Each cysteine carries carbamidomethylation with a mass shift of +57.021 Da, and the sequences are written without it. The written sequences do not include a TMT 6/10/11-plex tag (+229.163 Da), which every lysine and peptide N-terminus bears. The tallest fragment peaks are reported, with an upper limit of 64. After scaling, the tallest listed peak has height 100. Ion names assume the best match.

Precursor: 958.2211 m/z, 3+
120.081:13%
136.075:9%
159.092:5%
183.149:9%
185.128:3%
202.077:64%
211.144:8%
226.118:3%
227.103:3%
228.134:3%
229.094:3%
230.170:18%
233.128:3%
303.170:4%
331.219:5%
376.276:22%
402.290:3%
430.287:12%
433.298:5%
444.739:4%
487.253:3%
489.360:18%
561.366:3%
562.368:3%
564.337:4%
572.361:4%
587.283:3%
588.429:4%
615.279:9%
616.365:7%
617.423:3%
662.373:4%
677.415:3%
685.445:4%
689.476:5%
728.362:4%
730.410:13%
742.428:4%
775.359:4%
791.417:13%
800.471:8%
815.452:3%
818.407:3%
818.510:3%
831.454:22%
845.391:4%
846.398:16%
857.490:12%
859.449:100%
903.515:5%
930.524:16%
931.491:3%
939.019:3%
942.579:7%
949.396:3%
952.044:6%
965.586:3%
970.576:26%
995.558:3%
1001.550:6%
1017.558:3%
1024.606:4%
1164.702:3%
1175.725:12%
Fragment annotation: 376.276 [y1]; 489.360 [y2]; 588.429 [y3]; 689.476 [y4]; 965.586 [y6]; 1175.725 [y8]; 903.515 [y14++]; 952.044 [y15++]; 572.361 [b4]; 685.445 [b5]; 800.471 [b6]; 857.490 [b7]; 970.576 [b8]; 942.579 [a8]; 487.253 [internal FELP]; 615.279 [internal PPGSFE]; 120.081 [imm(F)]; 230.170 [whole tag]
Interpretation: GTIALN[Deamidated]GLPPGSFELPIFETVLK 98%
Monoisotopic mass: 2871.6403 Da
Error: +0.4 ppm
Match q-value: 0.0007
Order not fixed by the main ion series: G1-A4, P10-L15, P16-I17, F18-E19

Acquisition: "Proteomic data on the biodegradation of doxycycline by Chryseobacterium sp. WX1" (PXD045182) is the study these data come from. Species: Chryseobacterium sp. P567. Conditions of this sample: strain: WX1; material: cells; time: 24 h; medium: doxycycline degradation medium. Protease: trypsin. These are HCD spectra acquired on Orbitrap Exploris 480.